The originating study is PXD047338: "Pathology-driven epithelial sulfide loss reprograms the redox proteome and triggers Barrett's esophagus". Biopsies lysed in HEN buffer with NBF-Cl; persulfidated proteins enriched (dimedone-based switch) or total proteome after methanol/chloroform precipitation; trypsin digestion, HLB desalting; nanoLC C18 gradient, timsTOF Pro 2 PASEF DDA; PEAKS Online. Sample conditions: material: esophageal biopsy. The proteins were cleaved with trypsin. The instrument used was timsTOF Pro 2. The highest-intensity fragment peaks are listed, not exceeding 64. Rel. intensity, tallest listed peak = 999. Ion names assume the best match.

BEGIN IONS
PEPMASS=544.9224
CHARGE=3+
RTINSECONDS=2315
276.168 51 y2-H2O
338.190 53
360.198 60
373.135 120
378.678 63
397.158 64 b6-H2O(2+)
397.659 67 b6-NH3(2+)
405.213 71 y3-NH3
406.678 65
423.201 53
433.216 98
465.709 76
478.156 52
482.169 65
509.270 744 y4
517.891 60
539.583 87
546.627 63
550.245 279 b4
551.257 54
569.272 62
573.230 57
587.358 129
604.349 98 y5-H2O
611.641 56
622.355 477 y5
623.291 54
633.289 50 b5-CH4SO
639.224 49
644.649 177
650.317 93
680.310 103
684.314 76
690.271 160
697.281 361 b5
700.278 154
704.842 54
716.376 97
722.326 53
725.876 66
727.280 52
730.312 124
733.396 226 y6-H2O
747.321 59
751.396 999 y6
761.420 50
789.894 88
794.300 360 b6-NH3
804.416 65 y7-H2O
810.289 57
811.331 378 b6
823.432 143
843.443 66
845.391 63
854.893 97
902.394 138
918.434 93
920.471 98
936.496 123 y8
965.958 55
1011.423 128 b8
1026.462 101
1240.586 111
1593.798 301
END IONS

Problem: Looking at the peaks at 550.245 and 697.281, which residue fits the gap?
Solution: The gap comes to 147.036. The residue that fits is methionine (M) with oxidation, residue mass 147.035.

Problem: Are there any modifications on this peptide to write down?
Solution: Reportable modification: yes; oxidation on M5.

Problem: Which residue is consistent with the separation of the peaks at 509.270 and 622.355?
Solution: Spacing 113.085 -> leucine or isoleucine (L/I), residue mass 113.084.

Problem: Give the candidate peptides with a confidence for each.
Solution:
- KYEEM[Oxidation]NAEISQFK [firm]

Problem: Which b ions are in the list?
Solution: b4, b5, b6 and b8.

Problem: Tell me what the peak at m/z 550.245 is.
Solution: The ion b4 accounts for m/z 550.245: the first 4 residues (KYEE), charge 1+.

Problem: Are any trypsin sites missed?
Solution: 1, namely after K1.

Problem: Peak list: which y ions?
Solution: y4, y5, y6 and y8.